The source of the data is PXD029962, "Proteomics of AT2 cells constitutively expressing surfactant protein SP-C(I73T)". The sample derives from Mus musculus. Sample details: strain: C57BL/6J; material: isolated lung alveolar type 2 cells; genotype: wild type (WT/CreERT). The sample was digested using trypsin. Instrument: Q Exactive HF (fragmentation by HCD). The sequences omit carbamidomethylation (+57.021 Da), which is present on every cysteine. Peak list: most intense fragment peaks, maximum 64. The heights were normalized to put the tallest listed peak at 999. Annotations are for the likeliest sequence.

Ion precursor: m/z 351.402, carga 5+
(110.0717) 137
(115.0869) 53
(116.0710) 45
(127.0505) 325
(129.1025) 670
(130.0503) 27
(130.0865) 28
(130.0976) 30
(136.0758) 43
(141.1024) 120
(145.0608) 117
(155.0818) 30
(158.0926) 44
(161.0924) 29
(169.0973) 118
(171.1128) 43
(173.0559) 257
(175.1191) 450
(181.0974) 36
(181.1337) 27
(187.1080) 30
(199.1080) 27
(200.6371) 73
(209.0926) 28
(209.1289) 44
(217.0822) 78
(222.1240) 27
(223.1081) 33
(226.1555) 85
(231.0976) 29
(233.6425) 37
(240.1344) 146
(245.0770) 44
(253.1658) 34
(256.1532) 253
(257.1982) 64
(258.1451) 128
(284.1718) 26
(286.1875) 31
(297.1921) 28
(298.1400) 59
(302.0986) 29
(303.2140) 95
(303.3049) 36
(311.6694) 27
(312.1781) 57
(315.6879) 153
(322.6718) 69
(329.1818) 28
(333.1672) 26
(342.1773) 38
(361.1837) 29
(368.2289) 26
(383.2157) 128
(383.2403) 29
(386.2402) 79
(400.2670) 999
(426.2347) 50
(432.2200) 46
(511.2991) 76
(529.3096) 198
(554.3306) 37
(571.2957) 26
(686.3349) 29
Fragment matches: {"240.13": "y3-H2O", "258.15": "y3", "226.16": "b2", "386.24": "y4", "426.23": "b4", "209.13": "b2-NH3", "554.33": "b5", "161.09": "y2", "297.19": "b3", "368.23": "y4-H2O"}
Leading candidate: KPAEKKPTTEEKKPAA (confidence 90%)
Calculated monoisotopic mass: 1751.9781 Da; Share of listed intensity explained: 10%; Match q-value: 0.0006; Protein: Large ribosomal subunit protein uL4 (Rpl4, Q9D8E6); Organism: Mus musculus; Observed mass: 1751.974 Da; Stretches of unproven order: K1-P2, K6-K12